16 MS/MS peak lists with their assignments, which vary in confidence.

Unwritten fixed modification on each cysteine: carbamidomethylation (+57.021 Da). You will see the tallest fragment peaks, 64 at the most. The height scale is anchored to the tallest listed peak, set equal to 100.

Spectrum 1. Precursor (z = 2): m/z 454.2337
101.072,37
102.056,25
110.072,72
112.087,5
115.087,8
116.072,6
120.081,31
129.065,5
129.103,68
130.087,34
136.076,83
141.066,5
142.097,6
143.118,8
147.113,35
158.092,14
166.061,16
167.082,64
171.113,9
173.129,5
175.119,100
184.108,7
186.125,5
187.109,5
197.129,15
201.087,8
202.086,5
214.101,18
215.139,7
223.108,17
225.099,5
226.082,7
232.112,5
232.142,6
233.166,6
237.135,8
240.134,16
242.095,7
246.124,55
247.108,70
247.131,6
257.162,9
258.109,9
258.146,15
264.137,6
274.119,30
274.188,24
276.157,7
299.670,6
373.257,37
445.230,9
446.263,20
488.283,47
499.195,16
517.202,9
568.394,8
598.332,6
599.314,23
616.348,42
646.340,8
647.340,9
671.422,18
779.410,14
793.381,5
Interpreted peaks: 175.119 is y1 +R, 274.188 is y2 +V, 373.257 is y3 +V, 488.283 is y4 +D, 616.348 is y5 +Q, 779.410 is y6 +Y, 158.092 is y1-NH3, 257.162 is y2-NH3, 598.332 is y5-H2O, 599.314 is y5-NH3, 299.670 is y5-H2O++, 274.119 is b2-H2O, 517.202 is b4-H2O, 101.072 is a1, 264.137 is a2, 445.230 is parent-H2O++, 112.087 is R-NH3 immonium, 136.076 is Y immonium
Best hit: QYQDVVR (prob. 0.99)
Calculated monoisotopic mass: 906.4559 Da
Precursor neutral mass: 906.453 Da

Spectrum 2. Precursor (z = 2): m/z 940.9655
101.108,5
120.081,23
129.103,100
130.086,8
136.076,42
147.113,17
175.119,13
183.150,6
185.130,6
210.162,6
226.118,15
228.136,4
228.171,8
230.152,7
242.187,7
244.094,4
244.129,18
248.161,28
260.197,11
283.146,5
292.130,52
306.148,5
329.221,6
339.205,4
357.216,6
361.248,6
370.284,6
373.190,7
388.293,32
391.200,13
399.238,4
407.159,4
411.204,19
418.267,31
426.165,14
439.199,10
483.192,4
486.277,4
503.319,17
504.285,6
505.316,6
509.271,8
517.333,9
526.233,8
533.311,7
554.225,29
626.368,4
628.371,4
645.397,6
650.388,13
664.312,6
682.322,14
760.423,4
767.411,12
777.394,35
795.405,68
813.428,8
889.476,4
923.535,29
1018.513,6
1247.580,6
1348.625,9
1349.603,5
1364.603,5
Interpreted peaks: 147.113 is y1 +K, 248.161 is y2 +T, 361.248 is y3 +L, 418.267 is y4 +G, 517.333 is y5 +V, 645.397 is y6 +Q, 760.423 is y7 +D, 889.476 is y8 +E, 1018.513 is y9 +E, 1247.580 is y11 +ND, 1348.625 is y12 +T, 228.171 is b2 +KV, 329.221 is b3 +T, 533.311 is b5 +GF, 1364.603 is b12, 129.103 is y1-H2O, 130.086 is y1-NH3, 230.152 is y2-H2O, 628.371 is y6-NH3, 210.162 is b2-H2O, 101.108 is a1, 505.316 is a5, 306.148 is int(TGF), 120.081 is F immonium
Best hit: KVTGFTNDEEDQVGLTK (prob. 0.99)
Calculated monoisotopic mass: 1879.9163 Da
Precursor neutral mass: 1879.916 Da

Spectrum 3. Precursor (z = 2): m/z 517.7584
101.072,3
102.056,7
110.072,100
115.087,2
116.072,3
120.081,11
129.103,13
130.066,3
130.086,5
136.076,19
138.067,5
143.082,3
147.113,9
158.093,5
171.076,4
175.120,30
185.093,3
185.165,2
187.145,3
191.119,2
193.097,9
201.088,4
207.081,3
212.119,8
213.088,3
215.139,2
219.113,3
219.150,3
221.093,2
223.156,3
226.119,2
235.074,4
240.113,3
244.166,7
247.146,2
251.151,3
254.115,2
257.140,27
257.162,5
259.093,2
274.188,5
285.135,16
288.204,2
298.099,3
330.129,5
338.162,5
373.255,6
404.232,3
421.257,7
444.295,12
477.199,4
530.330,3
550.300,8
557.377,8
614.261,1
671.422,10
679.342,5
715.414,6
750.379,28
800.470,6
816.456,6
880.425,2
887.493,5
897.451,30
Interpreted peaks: 175.120 is y1 +R, 274.188 is y2 +V, 421.257 is y3 +F, 550.300 is y4 +E, 679.342 is y5 +E, 750.379 is y6 +A, 897.451 is y7 +F, 285.135 is b2 +HF, 614.261 is b5 +AEE, 158.093 is y1-NH3, 257.162 is y2-NH3, 404.232 is y3-NH3, 880.425 is y7-NH3, 338.162 is b3-H2O, 257.140 is a2, 191.119 is int(FA-CO), 201.088 is int(AE), 219.113 is int(FA), 219.150 is int(FV-CO), 247.146 is int(FV), 259.093 is int(EE), 330.129 is int(AEE), 477.199 is int(FAEE), 102.056 is E immonium, 110.072 is H immonium, 120.081 is F immonium
Best hit: HFAEEFVR (prob. 0.99)
Calculated monoisotopic mass: 1033.4981 Da
Precursor neutral mass: 1033.502 Da

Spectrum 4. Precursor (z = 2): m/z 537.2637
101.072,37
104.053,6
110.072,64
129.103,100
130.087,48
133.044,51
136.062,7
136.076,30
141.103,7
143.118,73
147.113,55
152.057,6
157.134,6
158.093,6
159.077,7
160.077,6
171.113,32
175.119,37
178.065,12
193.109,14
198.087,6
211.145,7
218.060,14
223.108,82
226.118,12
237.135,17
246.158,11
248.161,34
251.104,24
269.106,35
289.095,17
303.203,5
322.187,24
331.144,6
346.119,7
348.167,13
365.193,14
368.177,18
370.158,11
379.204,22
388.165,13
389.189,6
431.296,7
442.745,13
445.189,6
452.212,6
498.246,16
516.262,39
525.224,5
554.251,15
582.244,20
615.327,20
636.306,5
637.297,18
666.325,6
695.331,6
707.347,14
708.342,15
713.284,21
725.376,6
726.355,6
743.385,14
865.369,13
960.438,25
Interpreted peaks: 147.113 is y1 +K, 248.161 is y2 +T, 379.204 is y3 +M, 516.262 is y4 +H, 615.327 is y5 +V, 743.385 is y6 +Q, 452.212 is y7++ +C, 960.438 is y8 +G, 171.113 is b2 +LG, 331.144 is b3 +C, 695.331 is b6 +QVH, 348.167 is b6++, 129.103 is y1-H2O, 130.087 is y1-NH3, 498.246 is y4-H2O, 725.376 is y6-H2O, 726.355 is y6-NH3, 143.118 is a2, 346.119 is int(GCQ), 365.193 is int(QVH), 368.177 is int(VHM), 370.158 is int(HMT), 388.165 is int(CQV), 445.189 is int(GCQV), 525.224 is int(CQVH), 101.072 is Q immonium, 104.053 is M immonium, 110.072 is H immonium, 133.044 is C(cam) immonium
Best hit: LGCQVHMTK (prob. 0.99)
Calculated monoisotopic mass: 1072.5158 Da
Precursor neutral mass: 1072.513 Da

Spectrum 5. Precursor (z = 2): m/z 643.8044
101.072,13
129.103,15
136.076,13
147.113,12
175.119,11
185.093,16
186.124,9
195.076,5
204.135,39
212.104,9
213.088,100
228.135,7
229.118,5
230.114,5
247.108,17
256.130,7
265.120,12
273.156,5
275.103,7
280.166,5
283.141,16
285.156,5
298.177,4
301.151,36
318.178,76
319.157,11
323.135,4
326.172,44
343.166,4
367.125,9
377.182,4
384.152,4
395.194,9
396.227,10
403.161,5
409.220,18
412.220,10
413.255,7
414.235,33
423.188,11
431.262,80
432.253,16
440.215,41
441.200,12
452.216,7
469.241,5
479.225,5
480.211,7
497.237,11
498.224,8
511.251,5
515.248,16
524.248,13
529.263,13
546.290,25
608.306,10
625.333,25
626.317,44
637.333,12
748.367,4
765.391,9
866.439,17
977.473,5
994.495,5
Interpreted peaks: 175.119 is y1 +R, 409.220 is y3 +AY, 524.248 is y4 +D, 637.333 is y5 +I, 765.391 is y6 +Q, 866.439 is y7 +T, 994.495 is y8 +Q, 748.367 is y6-NH3, 977.473 is y8-NH3, 275.103 is b2-H2O, 403.161 is b3-H2O, 265.120 is a2, 101.072 is Q immonium, 136.076 is Y immonium
Best hit: EYQTQIDAYR (prob. 0.90)
Calculated monoisotopic mass: 1285.5939 Da
Precursor neutral mass: 1285.594 Da

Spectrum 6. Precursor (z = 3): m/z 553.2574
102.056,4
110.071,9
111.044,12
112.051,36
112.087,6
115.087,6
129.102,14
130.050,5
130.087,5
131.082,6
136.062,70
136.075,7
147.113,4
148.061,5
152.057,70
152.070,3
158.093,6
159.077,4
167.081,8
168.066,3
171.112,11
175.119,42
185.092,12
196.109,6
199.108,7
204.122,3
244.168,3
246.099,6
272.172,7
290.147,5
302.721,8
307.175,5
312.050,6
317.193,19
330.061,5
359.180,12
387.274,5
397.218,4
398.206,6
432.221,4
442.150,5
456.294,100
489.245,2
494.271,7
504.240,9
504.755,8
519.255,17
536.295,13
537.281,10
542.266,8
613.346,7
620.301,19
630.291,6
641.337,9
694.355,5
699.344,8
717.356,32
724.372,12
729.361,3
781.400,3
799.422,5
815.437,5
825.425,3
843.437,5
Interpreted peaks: 175.119 is y1 +R, 317.193 is y3 +AA, 432.221 is y4 +D, 519.255 is y5 +S, 620.301 is y6 +T, 717.356 is y7 +P, 359.180 is y7++, 159.077 is b2 +SA, 158.093 is y1-NH3, 699.344 is y7-H2O, 542.266 is b6-H3PO4, 641.337 is b7-H3PO4, 843.437 is b9-H3PO4, 131.082 is a2, 112.087 is R-NH3 immonium
Best hit: SASRAS[Phospho]VTTPTSDAAR (prob. 0.50); else SAS[Phospho]RASVTTPTSDAAR (prob. 0.20); else SASRASVT[Phospho]TPTSDAAR (prob. 0.15); else SASRASVTT[Phospho]PTSDAAR (prob. 0.05)
Precursor neutral mass: 1656.750 Da

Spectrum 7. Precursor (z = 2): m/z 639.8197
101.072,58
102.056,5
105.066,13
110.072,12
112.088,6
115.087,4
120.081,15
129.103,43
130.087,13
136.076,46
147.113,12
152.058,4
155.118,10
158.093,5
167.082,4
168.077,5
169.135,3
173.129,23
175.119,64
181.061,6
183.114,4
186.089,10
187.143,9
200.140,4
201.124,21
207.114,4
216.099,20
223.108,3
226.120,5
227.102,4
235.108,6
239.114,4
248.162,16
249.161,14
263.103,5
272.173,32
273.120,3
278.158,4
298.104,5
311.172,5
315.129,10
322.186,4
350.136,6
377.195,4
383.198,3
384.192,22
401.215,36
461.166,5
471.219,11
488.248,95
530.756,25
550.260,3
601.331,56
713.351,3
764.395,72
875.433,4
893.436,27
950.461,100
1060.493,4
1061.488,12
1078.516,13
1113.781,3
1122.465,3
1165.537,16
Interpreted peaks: 175.119 is y1 +R, 401.215 is y3 +PE, 488.248 is y4 +S, 601.331 is y5 +I, 764.395 is y6 +Y, 893.436 is y7 +E, 950.461 is y8 +G, 1078.516 is y9 +Q, 1165.537 is y10 +S, 201.124 is b2 +LS, 158.093 is y1-NH3, 384.192 is y3-NH3, 471.219 is y4-NH3, 875.433 is y7-H2O, 1061.488 is y9-NH3, 530.756 is y9-H2O++, 183.114 is b2-H2O, 311.172 is b3-H2O, 173.129 is a2, 186.089 is int(QG), 216.099 is int(SQ), 227.102 is int(PE), 273.120 is int(SQG), 315.129 is int(QGE), 350.136 is int(GEY), 101.072 is Q immonium, 102.056 is E immonium, 112.088 is R-NH3 immonium, 136.076 is Y immonium
Best hit: LSQGEYISPER (prob. 0.99)
Calculated monoisotopic mass: 1277.6252 Da
Precursor neutral mass: 1277.625 Da

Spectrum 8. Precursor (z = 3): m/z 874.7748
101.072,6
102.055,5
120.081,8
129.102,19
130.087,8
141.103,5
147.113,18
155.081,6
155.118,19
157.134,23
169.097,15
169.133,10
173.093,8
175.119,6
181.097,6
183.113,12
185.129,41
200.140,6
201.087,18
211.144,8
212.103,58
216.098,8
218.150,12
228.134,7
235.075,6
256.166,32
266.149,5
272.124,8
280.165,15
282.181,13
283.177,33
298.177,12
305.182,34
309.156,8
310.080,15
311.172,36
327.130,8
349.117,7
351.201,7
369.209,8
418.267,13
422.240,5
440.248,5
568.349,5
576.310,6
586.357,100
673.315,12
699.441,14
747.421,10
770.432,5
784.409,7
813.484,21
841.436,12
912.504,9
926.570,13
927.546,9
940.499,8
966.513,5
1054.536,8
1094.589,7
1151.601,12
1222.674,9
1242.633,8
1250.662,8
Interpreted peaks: 147.113 is y1 +K, 218.150 is y2 +A, 305.182 is y3 +S, 418.267 is y4 +L, 586.357 is y6 +PA, 699.441 is y7 +I, 813.484 is y8 +N, 926.570 is y9 +L, 310.080 is b3 +AGT[Phospho], 129.102 is y1-H2O, 130.087 is y1-NH3, 200.140 is y2-H2O, 568.349 is y6-H2O, 212.103 is b3-H3PO4, 311.172 is b4-H3PO4, 966.513 is b10-H3PO4, 1151.601 is b13-H3PO4, 1250.662 is b14-H3PO4, 101.072 is a2, 141.103 is int(PA-CO), 157.134 is int(AL-CO), 169.097 is int(PA), 185.129 is int(AL), 211.144 is int(IP), 228.134 is int(LN), 235.075 is int(SM[Oxidation]), 282.181 is int(IPA), 349.117 is int(NSM[Oxidation]), 440.248 is int(PALSA), 120.081 is F immonium
Best hit: AGT[Phospho]VPSRFPAGAGVNSM[Oxidation]LNIPALSAK (prob. 0.95)
Calculated monoisotopic mass: 2621.3037 Da
Precursor neutral mass: 2621.303 Da

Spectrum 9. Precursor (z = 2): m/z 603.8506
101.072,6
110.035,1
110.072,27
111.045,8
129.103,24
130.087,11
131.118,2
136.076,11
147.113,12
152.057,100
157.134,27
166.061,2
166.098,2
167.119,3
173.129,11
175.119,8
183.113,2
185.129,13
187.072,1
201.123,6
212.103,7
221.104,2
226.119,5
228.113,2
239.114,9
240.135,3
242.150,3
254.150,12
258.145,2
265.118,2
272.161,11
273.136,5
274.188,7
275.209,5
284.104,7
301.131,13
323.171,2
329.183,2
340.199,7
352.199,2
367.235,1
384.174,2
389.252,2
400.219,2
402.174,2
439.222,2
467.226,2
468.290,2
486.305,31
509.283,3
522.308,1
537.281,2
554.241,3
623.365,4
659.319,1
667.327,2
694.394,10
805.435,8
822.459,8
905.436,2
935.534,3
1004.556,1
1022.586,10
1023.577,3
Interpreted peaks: 147.113 is y1 +K, 275.209 is y2 +K, 389.252 is y3 +N, 486.305 is y4 +P, 623.365 is y5 +H, 694.394 is y6 +A, 822.459 is y7 +Q, 1022.586 is y9 +SI, 185.129 is b2 +AL, 272.161 is b3 +S, 129.103 is y1-H2O, 130.087 is y1-NH3, 805.435 is y7-NH3, 1004.556 is y9-H2O, 167.119 is b2-H2O, 254.150 is b3-H2O, 367.235 is b4-H2O, 352.199 is b7-H2O++, 157.134 is a2, 173.129 is int(LS-CO), 183.113 is int(LS-H2O), 201.123 is int(LS), 212.103 is int(PN), 242.150 is int(IQ), 329.183 is int(SIQ), 340.199 is int(PNK), 400.219 is int(SIQA), 101.072 is Q immonium, 110.072 is H immonium
Best hit: ALSIQAHPNKK (prob. 0.99)
Calculated monoisotopic mass: 1205.6881 Da
Precursor neutral mass: 1205.687 Da

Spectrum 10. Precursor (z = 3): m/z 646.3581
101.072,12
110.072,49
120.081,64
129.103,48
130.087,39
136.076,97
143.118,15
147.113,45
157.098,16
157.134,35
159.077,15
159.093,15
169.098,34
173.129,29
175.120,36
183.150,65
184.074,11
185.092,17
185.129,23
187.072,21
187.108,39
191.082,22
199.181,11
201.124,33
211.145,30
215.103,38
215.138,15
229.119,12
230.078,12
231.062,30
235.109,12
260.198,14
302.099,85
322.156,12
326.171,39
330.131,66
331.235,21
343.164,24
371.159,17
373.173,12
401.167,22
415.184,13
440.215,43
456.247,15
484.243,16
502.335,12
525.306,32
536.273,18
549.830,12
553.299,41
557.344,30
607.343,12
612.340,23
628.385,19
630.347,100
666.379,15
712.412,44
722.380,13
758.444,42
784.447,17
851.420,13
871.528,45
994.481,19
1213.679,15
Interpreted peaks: 147.113 is y1 +K, 260.198 is y2 +L, 331.235 is y3 +A, 630.347 is y6 +PSD, 758.444 is y7 +K, 871.528 is y8 +I, 549.830 is y10++ +NI, 1213.679 is y11 +D, 607.343 is y11++, 712.412 is y13++ +PL, 215.103 is b2 +VD, 330.131 is b3 +D, 401.167 is b4 +A, 129.103 is y1-H2O, 130.087 is y1-NH3, 612.340 is y6-H2O, 187.108 is a2, 373.173 is a4, 302.099 is int(DDA), 326.171 is int(PLD), 343.164 is int(LDN), 371.159 is int(PSDA), 415.184 is int(DDAL), 440.215 is int(PLDN), 456.247 is int(LDNI), 484.243 is int(PSDAL), 553.299 is int(PLDNI), 666.379 is int(PLDNII)
Best hit: VDDALPLDNIIKPSDALK (prob. 0.99)
Calculated monoisotopic mass: 1936.0517 Da
Precursor neutral mass: 1936.052 Da

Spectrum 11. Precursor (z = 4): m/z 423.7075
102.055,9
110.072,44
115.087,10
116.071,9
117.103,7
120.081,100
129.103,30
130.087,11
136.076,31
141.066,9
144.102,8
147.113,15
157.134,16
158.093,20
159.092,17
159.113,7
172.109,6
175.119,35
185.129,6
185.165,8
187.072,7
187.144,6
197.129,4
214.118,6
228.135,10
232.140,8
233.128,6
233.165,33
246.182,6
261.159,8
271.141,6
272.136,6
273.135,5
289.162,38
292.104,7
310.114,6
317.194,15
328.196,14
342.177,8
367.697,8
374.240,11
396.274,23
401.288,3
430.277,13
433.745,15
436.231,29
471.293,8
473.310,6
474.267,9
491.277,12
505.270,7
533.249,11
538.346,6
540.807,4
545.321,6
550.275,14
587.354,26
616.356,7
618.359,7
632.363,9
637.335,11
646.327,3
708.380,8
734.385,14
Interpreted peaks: 175.119 is y1 +R, 232.140 is y2 +G, 289.162 is y3 +G, 436.231 is y4 +F, 550.275 is y5 +N, 185.129 is b2 +LA, 158.093 is y1-NH3, 272.136 is y3-NH3, 533.249 is y5-NH3, 646.327 is y6-NH3, 157.134 is a2, 187.072 is int(AD), 228.135 is int(LN), 310.114 is int(GDH), 102.055 is E immonium, 110.072 is H immonium, 120.081 is F immonium, 136.076 is Y immonium
Best hit: LADGDHKYELNFGGR (prob. 0.90)
Calculated monoisotopic mass: 1690.8063 Da
Precursor neutral mass: 1690.801 Da

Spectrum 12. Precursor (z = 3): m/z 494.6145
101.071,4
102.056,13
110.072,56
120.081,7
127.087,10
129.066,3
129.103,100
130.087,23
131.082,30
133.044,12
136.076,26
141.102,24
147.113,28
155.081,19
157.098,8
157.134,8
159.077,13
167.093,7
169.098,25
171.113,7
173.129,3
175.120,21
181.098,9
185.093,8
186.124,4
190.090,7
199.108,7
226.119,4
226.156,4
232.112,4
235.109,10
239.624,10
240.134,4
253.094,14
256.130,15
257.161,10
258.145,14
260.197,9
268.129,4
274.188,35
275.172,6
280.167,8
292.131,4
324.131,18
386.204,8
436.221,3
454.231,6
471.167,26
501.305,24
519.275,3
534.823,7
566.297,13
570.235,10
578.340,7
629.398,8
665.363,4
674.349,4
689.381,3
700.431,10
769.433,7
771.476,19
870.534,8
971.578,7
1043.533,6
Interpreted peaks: 147.113 is y1 +K, 501.305 is y5, 629.398 is y6 +K, 700.431 is y7 +A, 771.476 is y8 +A, 870.534 is y9 +V, 971.578 is y10 +T, 534.823 is y11++ +P, 578.340 is y12++ +S, 159.077 is b2 +SA, 256.130 is b3 +P, 129.103 is y1-H2O, 130.087 is y1-NH3, 689.381 is y15-NH3++, 131.082 is a2, 240.134 is int(APA), 258.145 is int(TGV), 454.231 is int(PASPT)
Best hit: SAPASPTVAAKPTGVK (prob. 0.99)
Calculated monoisotopic mass: 1480.8249 Da
Precursor neutral mass: 1480.822 Da

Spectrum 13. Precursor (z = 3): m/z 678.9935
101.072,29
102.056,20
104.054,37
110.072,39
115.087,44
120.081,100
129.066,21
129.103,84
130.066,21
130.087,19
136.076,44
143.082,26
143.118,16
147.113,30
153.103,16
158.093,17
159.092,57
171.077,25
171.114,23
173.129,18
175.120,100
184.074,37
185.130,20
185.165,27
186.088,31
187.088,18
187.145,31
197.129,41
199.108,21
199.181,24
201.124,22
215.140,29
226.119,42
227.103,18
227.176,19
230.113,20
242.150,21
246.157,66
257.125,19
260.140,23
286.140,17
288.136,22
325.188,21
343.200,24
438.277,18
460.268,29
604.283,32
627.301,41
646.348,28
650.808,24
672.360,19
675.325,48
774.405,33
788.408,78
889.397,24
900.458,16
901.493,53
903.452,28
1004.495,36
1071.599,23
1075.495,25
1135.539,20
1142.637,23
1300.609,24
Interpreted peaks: 175.120 is y1 +R, 460.268 is y3 +WV, 646.348 is y4 +W, 774.405 is y5 +Q, 903.452 is y6 +E, 1004.495 is y7 +T, 1135.539 is y8 +M, 672.360 is b6, 900.458 is b8 +PM, 158.093 is y1-NH3, 199.108 is b2-NH3, 343.200 is int(KDV), 101.072 is Q immonium, 102.056 is E immonium, 104.054 is M immonium, 159.092 is W immonium
Best hit: SKDVIEPMMTEQWWVR (prob. 0.99)
Calculated monoisotopic mass: 2033.9703 Da
Precursor neutral mass: 2033.959 Da

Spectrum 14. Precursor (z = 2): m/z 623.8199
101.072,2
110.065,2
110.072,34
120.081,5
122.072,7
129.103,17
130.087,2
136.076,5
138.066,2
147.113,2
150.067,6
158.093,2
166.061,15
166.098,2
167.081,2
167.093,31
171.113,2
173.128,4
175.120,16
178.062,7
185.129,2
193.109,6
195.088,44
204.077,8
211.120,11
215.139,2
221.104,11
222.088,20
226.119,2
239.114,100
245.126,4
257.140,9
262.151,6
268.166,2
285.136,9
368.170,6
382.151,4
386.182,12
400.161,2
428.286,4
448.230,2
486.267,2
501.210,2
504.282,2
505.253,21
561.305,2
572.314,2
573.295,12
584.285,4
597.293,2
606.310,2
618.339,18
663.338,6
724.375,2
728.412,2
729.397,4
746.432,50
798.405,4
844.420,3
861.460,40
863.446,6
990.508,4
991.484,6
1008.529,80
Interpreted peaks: 175.120 is y1 +R, 262.151 is y2 +S, 448.230 is y3 +W, 505.253 is y4 +G, 618.339 is y5 +L, 746.432 is y6 +K, 861.460 is y7 +D, 1008.529 is y8 +F, 573.295 is y9++ +H, 239.114 is b2 +TH, 386.182 is b3 +F, 501.210 is b4 +D, 158.093 is y1-NH3, 245.126 is y2-NH3, 990.508 is y8-H2O, 221.104 is b2-H2O, 368.170 is b3-H2O, 724.375 is b6-H2O, 211.120 is a2, 171.113 is int(LG), 257.140 is int(HF-CO), 285.136 is int(HF), 400.161 is int(HFD), 504.282 is int(FDKL), 110.072 is H immonium, 120.081 is F immonium
Best hit: THFDKLGWSR (prob. 0.99)
Calculated monoisotopic mass: 1245.6255 Da
Precursor neutral mass: 1245.625 Da

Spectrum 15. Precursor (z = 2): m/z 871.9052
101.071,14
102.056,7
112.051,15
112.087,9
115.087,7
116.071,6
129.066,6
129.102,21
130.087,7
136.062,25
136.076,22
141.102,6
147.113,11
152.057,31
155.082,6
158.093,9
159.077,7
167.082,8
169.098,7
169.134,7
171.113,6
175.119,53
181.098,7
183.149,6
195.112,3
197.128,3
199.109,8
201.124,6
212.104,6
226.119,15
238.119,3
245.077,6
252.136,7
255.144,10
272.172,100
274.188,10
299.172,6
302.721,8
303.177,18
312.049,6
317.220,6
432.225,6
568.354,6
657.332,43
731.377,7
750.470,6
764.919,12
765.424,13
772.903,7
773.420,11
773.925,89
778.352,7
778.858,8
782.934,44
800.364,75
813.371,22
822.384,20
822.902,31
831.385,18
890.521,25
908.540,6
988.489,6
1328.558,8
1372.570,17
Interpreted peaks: 175.119 is y1 +R, 303.177 is y2 +Q, 432.225 is y3 +E, 657.332 is y5 +PQ, 171.113 is b2 +LG, 299.172 is b3 +Q, 568.354 is b5 +IR, 158.093 is y1-NH3, 750.470 is b7-H3PO4, 988.489 is b9-H3PO4, 101.071 is Q immonium, 102.056 is E immonium, 112.087 is R-NH3 immonium
Best hit: LGQIRLS[Phospho]GT[Phospho]PQEQR (prob. 0.99)
Calculated monoisotopic mass: 1741.7914 Da
Precursor neutral mass: 1741.796 Da

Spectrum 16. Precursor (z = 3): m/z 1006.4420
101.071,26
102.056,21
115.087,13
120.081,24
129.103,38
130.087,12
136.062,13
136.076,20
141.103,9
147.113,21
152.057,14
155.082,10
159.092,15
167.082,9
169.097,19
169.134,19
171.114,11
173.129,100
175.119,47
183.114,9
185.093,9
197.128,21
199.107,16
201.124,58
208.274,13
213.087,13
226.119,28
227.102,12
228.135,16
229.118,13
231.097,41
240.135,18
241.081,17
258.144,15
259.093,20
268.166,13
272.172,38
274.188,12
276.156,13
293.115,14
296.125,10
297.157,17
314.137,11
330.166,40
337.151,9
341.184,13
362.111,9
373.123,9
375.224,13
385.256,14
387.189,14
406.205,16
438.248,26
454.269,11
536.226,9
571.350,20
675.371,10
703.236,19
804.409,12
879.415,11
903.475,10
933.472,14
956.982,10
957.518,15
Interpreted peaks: 147.113 is y1 +K, 276.156 is y2 +E, 675.371 is y6, 804.409 is y7 +E, 903.475 is y8 +V, 199.107 is b2 +TP, 341.184 is b4 +AA, 454.269 is b5 +I, 129.103 is y1-H2O, 130.087 is y1-NH3, 258.144 is y2-H2O, 387.189 is y3-NH3, 879.415 is y16-H3PO4++, 171.114 is a2, 101.071 is Q immonium, 102.056 is E immonium, 136.076 is Y immonium
Best hit: TPAAIYCSGQIPCDS[Phospho]EGNLVEGTIQEK (prob. 0.65); else TPAAIY[Phospho]CSGQIPCDSEGNLVEGTIQEK (prob. 0.15); else TPAAIYCS[Phospho]GQIPCDSEGNLVEGTIQEK (prob. 0.10)
Precursor neutral mass: 3016.304 Da

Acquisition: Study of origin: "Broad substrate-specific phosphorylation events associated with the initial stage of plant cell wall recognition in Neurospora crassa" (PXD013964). Species of origin: Neurospora crassa. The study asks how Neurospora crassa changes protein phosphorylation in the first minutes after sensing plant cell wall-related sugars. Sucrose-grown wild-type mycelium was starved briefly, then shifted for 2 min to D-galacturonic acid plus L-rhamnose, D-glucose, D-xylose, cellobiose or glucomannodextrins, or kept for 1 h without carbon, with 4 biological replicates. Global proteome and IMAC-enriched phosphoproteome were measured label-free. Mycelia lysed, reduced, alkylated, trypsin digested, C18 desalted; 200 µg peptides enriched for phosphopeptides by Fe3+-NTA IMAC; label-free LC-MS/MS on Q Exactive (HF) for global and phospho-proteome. The digesting enzyme was trypsin.